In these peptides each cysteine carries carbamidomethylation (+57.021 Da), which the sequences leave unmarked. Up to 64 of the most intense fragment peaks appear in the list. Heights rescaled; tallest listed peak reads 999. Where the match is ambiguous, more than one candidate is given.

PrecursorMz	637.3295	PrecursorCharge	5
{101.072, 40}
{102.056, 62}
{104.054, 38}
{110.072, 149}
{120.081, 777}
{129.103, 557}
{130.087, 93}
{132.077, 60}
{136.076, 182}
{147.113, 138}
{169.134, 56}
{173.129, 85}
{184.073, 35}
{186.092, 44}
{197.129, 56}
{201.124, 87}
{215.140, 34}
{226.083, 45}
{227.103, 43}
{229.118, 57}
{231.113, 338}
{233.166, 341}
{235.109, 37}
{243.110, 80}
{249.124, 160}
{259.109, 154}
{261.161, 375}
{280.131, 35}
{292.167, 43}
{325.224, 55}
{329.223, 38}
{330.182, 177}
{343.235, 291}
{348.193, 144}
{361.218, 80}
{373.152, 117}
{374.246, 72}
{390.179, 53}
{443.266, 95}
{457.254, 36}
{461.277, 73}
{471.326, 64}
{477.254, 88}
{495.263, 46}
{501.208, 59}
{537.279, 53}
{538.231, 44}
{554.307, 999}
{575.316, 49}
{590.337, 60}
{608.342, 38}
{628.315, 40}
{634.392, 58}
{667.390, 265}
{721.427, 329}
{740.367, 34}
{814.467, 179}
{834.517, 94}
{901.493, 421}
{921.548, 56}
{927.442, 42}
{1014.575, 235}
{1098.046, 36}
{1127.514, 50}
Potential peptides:
  EFNQVEIKPEMVGHYLAEFSISYKPVK (confidence 0.90)
Modified residues: none
Chemical formula: C148H224N34O42S
Precursor error: -1.5 ppm
Bond coverage: 8 of 26
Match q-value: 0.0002
Source protein: Ribosomal protein S12 (NCU00971, Q7SGF1)
Measured neutral mass: 3181.611 Da
Residues whose order the peaks leave open: E1-K8, P9-F19, P25-V26
Assignments:
- 101.072: imm(Q)
- 102.056: a1
- 104.054: imm(M)
- 110.072: imm(H)
- 120.081: imm(F)
- 129.103: y1-H2O
- 130.087: y1-NH3
- 136.076: imm(Y)
- 147.113: y1
- 249.124: a2
- 259.109: b2-H2O
- 325.224: y3-H2O
- 343.235: y3
- 348.193: int YLA
- 361.218: y6²⁺
- 373.152: b3-H2O
- 390.179: int FNQ
- 461.277: y8²⁺
- 471.326: y4
- 501.208: b4-H2O
- 634.392: y5
- 721.427: y6
- 834.517: y7
- 921.548: y8
- 1098.046: y19²⁺

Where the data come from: The sample material stems from Neurospora crassa. Experimental condition: strain: FGSC 2489; genotype: wild type; medium: Vogel's salts, pre-grown on 2% sucrose; treatment: cellobiose; dose: 0.5%; time: 2 minute. Digested with trypsin. Spectrometer: Q Exactive.